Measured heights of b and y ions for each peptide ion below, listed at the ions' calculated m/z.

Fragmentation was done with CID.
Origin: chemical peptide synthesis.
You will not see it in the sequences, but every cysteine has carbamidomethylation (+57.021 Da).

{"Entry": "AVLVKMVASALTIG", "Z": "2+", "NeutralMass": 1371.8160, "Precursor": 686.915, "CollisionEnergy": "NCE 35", "peaks": [[290.171,0.214,"y3"],[383.265,0.071,"b4"],[403.255,0.214,"y4"],[474.292,0.071,"y5"],[485.791,0.214,"b10²⁺"],[511.360,0.143,"b5"],[542.333,0.214,"b11²⁺"],[561.324,0.500,"y6"],[592.857,0.571,"b12²⁺"],[632.361,0.428,"y7"],[642.401,0.143,"b6"],[649.399,0.357,"b13²⁺"],[651.397,0.071,"y13²⁺"],[741.469,0.571,"b7"],[812.506,1.000,"b8"],[899.538,0.214,"b9"],[970.575,0.428,"b10"],[1083.659,0.571,"b11"],[1184.707,0.357,"b12"]]}

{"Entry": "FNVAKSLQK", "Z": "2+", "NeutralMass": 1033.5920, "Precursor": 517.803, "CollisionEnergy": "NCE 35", "peaks": [[147.113,0.020,"y1"],[262.119,0.890,"b2"],[275.171,0.040,"y2"],[337.713,0.020,"y6²⁺"],[361.187,0.280,"b3"],[387.248,0.270,"y7²⁺"],[388.255,0.070,"y3"],[432.224,0.100,"b4"],[444.751,0.390,"b8²⁺"],[475.287,0.430,"y4"],[560.319,0.030,"b5"],[603.382,0.330,"y5"],[647.351,0.030,"b6"],[674.420,1.000,"y6"],[760.435,0.060,"b7"],[773.488,0.600,"y7"],[887.531,0.050,"y8"],[888.494,0.190,"b8"]]}

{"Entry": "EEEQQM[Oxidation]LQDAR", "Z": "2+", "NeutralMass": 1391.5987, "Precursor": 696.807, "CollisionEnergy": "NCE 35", "peaks": [[246.156,0.430,"y2"],[259.092,0.030,"b2"],[361.183,1.000,"y3"],[388.135,0.030,"b3"],[439.213,0.040,"y7²⁺"],[489.242,0.940,"y4"],[503.243,0.260,"y8²⁺"],[516.194,0.060,"b4"],[567.764,0.400,"y9²⁺"],[602.326,0.770,"y5"],[632.285,0.050,"y10²⁺"],[644.252,0.080,"b5"],[749.361,0.730,"y6"],[791.288,0.080,"b6"],[877.420,0.640,"y7"],[904.372,0.160,"b7"],[1005.478,0.160,"y8"],[1032.430,0.190,"b8"],[1134.521,0.070,"y9"],[1147.457,0.150,"b9"],[1218.494,0.090,"b10"]]}

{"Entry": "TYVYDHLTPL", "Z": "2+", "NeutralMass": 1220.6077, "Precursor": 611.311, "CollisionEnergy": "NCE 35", "peaks": [[229.155,0.530,"y2"],[265.118,0.045,"b2"],[364.187,0.015,"b3"],[479.256,0.015,"y8²⁺"],[545.764,0.273,"b9²⁺"],[858.436,0.061,"y7"],[892.420,0.030,"b7"],[957.504,0.091,"y8"],[993.468,1.000,"b8"]]}

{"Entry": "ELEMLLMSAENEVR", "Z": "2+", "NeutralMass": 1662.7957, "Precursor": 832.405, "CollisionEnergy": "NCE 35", "peaks": [[517.273,0.214,"y4"],[616.301,0.143,"b5"],[646.315,0.286,"y5"],[711.342,0.143,"y12²⁺"],[717.353,0.357,"y6"],[729.385,0.357,"b6"],[767.884,0.143,"y13²⁺"],[804.385,1.000,"y7"],[860.426,0.357,"b7"],[935.425,0.643,"y8"],[947.458,0.214,"b8"],[1018.495,0.214,"b9"],[1048.509,0.357,"y9"],[1147.537,0.143,"b10"],[1161.593,0.143,"y10"],[1261.580,0.143,"b11"],[1390.623,0.071,"b12"],[1489.691,0.143,"b13"]]}

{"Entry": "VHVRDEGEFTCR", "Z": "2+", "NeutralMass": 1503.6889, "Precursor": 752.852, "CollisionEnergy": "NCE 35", "peaks": [[237.135,0.250,"b2"],[335.150,0.060,"y2"],[336.203,0.220,"b3"],[436.197,0.090,"y3"],[449.690,0.020,"y7²⁺"],[461.723,0.050,"b8²⁺"],[492.304,0.180,"b4"],[535.257,0.170,"b9²⁺"],[583.266,0.920,"y4"],[585.254,0.160,"y9²⁺"],[607.331,1.000,"b5"],[634.788,0.190,"y10²⁺"],[665.796,0.050,"b11²⁺"],[703.318,0.140,"y11²⁺"],[712.308,0.080,"y5"],[736.374,0.650,"b6"],[769.330,0.790,"y6"],[793.395,0.110,"b7"],[898.372,0.940,"y7"],[922.438,0.840,"b8"],[1013.399,0.490,"y8"],[1069.506,0.210,"b9"],[1170.554,0.120,"b10"],[1268.569,0.010,"y10"],[1330.584,0.090,"b11"]]}

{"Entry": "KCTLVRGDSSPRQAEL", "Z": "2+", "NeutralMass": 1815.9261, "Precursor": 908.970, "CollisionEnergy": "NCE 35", "peaks": [[602.333,0.020,"b5"],[657.842,0.010,"y12²⁺"],[679.354,0.110,"b12²⁺"],[713.394,0.130,"y6"],[714.384,0.040,"y13²⁺"],[743.383,0.040,"b13²⁺"],[758.434,0.100,"b6"],[764.908,0.070,"y14²⁺"],[778.902,0.050,"b14²⁺"],[800.426,0.050,"y7"],[815.456,0.030,"b7"],[843.423,0.440,"b15²⁺"],[844.923,0.430,"y15²⁺"],[887.458,1.000,"y8"],[930.483,0.810,"b8"],[1002.485,0.030,"y9"],[1017.515,0.020,"b9"],[1059.506,0.120,"y10"],[1104.547,0.040,"b10"]]}

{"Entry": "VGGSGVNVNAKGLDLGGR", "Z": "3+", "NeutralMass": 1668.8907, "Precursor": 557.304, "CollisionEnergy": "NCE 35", "peaks": [[214.119,0.020,"b3"],[289.162,0.020,"y3"],[301.151,0.030,"b4"],[358.172,0.020,"b5"],[402.246,0.090,"y4"],[408.240,0.020,"y8²⁺"],[443.759,0.020,"y9²⁺"],[457.241,0.040,"b6"],[492.267,0.010,"b11²⁺"],[500.780,0.100,"y10²⁺"],[517.273,0.050,"y5"],[520.778,0.020,"b12²⁺"],[550.315,0.040,"y11²⁺"],[577.320,0.010,"b13²⁺"],[607.336,0.220,"y12²⁺"],[634.833,0.040,"b14²⁺"],[656.870,0.150,"y13²⁺"],[670.352,0.010,"b8"],[685.381,0.250,"y14²⁺"],[687.378,0.060,"y7"],[719.886,0.020,"b16²⁺"],[728.897,0.100,"y15²⁺"],[748.397,0.050,"b17²⁺"],[757.408,0.720,"y16²⁺"],[785.918,1.000,"y17²⁺"]]}

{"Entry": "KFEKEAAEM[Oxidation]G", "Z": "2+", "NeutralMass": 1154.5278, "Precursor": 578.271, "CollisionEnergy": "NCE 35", "peaks": [[223.075,0.226,"y2"],[276.171,0.038,"b2"],[331.679,0.019,"b5²⁺"],[352.117,0.076,"y3"],[405.213,0.151,"b3"],[423.154,0.132,"y4"],[440.689,0.019,"y8²⁺"],[467.237,0.151,"b8²⁺"],[494.192,0.208,"y5"],[514.224,0.057,"y9²⁺"],[533.308,0.208,"b4"],[540.755,0.736,"b9²⁺"],[623.234,0.057,"y6"],[662.351,0.076,"b5"],[733.388,0.189,"b6"],[751.329,0.208,"y7"],[804.425,0.283,"b7"],[880.372,0.321,"y8"],[933.468,0.490,"b8"],[1027.440,1.000,"y9"]]}

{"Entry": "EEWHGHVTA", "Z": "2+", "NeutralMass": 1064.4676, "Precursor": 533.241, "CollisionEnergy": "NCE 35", "peaks": [[191.103,0.030,"y2"],[311.159,0.030,"y6²⁺"],[404.198,0.020,"y7²⁺"],[438.193,0.040,"b7²⁺"],[484.251,0.020,"y5"],[488.717,1.000,"b8²⁺"],[621.310,0.030,"y6"],[776.311,0.020,"b6"],[807.390,0.010,"y7"],[875.379,0.050,"b7"]]}

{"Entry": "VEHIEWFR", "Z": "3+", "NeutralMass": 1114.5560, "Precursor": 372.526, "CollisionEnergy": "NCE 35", "peaks": [[175.119,0.060,"y1"],[229.118,0.020,"b2"],[254.637,0.060,"y3²⁺"],[304.656,0.270,"b5²⁺"],[322.187,0.230,"y2"],[366.177,0.320,"b3"],[397.695,0.050,"b6²⁺"],[444.230,0.220,"y6²⁺"],[479.261,0.050,"b4"],[508.267,1.000,"y3"],[608.304,0.090,"b5"],[637.309,0.090,"y4"],[750.393,0.040,"y5"]]}